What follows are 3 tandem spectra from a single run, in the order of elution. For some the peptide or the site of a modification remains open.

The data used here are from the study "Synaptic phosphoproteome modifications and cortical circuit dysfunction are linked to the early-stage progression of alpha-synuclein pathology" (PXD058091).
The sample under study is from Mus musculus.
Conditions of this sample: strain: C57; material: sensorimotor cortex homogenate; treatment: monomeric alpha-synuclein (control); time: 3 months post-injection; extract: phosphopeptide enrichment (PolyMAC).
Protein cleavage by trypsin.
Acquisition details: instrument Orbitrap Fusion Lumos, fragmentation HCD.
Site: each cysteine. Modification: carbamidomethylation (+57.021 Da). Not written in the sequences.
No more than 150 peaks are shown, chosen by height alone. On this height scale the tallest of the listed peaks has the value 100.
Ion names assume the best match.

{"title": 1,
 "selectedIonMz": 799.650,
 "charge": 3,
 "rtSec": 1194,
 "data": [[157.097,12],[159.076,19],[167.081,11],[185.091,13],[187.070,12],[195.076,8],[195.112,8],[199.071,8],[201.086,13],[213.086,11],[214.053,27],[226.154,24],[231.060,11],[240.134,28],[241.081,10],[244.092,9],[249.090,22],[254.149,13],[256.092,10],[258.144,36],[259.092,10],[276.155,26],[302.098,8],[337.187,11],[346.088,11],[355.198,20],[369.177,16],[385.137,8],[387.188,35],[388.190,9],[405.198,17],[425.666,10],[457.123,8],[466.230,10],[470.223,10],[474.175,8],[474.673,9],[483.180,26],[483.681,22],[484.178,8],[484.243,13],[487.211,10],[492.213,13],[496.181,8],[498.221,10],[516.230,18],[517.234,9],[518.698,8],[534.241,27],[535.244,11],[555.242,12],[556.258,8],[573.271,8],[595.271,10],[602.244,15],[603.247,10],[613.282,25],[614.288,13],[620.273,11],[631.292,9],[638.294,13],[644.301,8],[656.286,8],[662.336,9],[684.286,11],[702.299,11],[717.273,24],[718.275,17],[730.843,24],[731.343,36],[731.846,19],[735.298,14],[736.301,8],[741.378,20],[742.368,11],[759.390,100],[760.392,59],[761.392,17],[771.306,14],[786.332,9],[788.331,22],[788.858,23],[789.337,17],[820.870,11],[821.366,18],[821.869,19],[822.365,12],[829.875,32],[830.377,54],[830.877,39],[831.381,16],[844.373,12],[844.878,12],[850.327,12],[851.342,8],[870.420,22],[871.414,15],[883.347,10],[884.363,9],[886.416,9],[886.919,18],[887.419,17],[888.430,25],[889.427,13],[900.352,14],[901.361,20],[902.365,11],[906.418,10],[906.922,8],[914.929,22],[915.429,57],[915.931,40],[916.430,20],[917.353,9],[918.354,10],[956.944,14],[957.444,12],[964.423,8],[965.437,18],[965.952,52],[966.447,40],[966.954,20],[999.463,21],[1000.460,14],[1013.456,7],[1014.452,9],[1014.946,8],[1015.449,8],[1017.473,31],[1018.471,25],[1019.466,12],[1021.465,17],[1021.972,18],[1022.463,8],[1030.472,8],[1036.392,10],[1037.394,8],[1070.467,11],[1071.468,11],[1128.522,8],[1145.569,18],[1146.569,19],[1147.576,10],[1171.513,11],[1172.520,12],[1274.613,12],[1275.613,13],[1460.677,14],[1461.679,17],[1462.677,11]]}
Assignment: no peptide assigned

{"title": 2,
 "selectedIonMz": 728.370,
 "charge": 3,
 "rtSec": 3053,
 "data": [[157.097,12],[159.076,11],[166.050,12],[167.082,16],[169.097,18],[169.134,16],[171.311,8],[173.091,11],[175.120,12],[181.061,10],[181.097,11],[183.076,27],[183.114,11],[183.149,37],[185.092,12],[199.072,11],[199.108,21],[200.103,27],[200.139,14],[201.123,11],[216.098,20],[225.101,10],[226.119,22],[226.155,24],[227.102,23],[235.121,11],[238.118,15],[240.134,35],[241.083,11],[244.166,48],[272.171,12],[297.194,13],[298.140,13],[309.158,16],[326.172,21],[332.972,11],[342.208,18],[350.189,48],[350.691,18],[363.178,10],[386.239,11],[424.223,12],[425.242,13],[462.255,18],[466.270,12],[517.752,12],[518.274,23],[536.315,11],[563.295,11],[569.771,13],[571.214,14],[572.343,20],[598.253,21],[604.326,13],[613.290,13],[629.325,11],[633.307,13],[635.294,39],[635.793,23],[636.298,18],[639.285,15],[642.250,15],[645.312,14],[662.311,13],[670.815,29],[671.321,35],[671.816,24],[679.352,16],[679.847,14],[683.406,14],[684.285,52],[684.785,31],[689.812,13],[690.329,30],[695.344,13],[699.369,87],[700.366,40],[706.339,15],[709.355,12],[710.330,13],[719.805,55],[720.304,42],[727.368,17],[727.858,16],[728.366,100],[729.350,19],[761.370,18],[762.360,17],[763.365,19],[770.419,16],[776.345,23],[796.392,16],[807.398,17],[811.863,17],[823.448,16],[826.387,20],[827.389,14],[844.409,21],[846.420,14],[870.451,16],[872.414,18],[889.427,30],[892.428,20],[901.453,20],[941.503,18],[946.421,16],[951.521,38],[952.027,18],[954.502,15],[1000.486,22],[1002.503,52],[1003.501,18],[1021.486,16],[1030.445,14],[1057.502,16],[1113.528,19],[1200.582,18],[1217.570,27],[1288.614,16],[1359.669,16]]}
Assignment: not identified

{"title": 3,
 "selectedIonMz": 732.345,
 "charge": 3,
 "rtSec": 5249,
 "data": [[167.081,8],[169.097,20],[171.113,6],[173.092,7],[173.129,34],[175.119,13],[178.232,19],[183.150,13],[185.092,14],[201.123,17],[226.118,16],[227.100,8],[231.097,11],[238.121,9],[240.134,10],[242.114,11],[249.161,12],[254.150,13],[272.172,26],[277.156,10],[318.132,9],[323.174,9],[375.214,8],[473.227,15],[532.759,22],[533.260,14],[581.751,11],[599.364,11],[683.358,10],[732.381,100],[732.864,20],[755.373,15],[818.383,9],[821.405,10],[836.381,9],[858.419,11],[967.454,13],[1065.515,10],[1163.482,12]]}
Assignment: none found